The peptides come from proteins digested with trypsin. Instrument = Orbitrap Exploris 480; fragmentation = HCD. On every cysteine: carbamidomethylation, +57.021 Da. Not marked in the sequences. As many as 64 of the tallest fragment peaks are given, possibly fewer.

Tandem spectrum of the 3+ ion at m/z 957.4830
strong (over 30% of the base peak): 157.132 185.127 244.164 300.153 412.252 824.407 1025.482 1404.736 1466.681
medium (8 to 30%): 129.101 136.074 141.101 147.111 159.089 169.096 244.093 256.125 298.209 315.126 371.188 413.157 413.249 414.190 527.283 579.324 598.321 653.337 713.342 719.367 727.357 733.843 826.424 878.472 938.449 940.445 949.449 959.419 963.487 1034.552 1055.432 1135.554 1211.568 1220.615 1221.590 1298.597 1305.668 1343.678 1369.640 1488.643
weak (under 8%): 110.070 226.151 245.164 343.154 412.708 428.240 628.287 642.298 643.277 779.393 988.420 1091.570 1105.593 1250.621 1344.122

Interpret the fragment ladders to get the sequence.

The neutral mass is 2869.427 Da for the 3+ precursor at m/z 957.4830.

Start at 19.018 (water plus a proton) and follow the y series from the C-terminus:
y1 147.111: +128.093 = K
y2 244.164: +97.053 = P
y4 412.252: +168.088 = a gap consistent with A + P
y? 598.321: +186.069 = a gap consistent with W, or A + D, or E + G
y? 727.357: +129.036 = E
y? 824.407: +97.050 = P
y? 938.449: +114.042 = N
y? 1025.482: +87.033 = S
y? 1211.568: +186.086 = W
y? 1298.597: +87.029 = S
y? 1369.640: +71.043 = A
y? 1466.681: +97.041 = P
Remaining mass between the last y ion and MH+: 1403.75 = a gap, left open

Stepping through the b ions from the N-terminus, beginning from a proton (1.007):
b2 185.127: +184.120 = a gap consistent with A + L/I
b3 300.153: +115.026 = D
b4 371.188: +71.035 = A
b? 527.283: +156.095 = a gap consistent with R, or G + V
b? 642.298: +115.015 = D
b? 713.342: +71.044 = A
b? 826.424: +113.082 = L/I
b? 963.487: +137.063 = H
b? 1091.570: +128.083 = K
b? 1305.668: +214.098 = a gap consistent with D + V
b? 1404.736: +99.068 = V

What the steps support is <184.120>DA<156.095>DALHK<214.098>VPASWSNPE<186.069><168.088>PK; they leave the rest open. Each L may be isoleucine.

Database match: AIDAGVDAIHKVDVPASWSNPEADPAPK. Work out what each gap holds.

- AI: calculated 184.121, observed 184.120
- GV: calculated 156.090, observed 156.095
- VD: calculated 214.095, observed 214.098
- AD: calculated 186.064, observed 186.069
- PA: calculated 168.090, observed 168.088
The whole peptide comes to 2869.425 Da, against 2869.427 measured.

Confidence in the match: firm
Fragment assignments: [(110.070, "Imm-H"), (129.101, "y1-H2O"), (141.101, "internal PA-CO"), (147.111, "y1"), (157.132, "a2"), (159.089, "Imm-W"), (169.096, "internal PA"), (185.127, "b2"), (226.151, "y2-H2O"), (244.093, "internal DAG"), (244.164, "y2"), (256.125, "internal PAS"), (300.153, "b3"), (371.188, "b4"), (412.252, "y4"), (412.708, "y8^2"), (527.283, "b6"), (598.321, "y6"), (642.298, "b7"), (643.277, "internal PASWSN"), (653.337, "b13^2"), (713.342, "b8"), (727.357, "y7"), (733.843, "y14^2"), (824.407, "y8"), (826.424, "b9"), (938.449, "y9"), (963.487, "b10"), (1025.482, "y10"), (1091.570, "b11"), (1211.568, "y11"), (1250.621, "y24^2"), (1298.597, "y12"), (1305.668, "b13"), (1369.640, "y13"), (1404.736, "b14"), (1466.681, "y14")]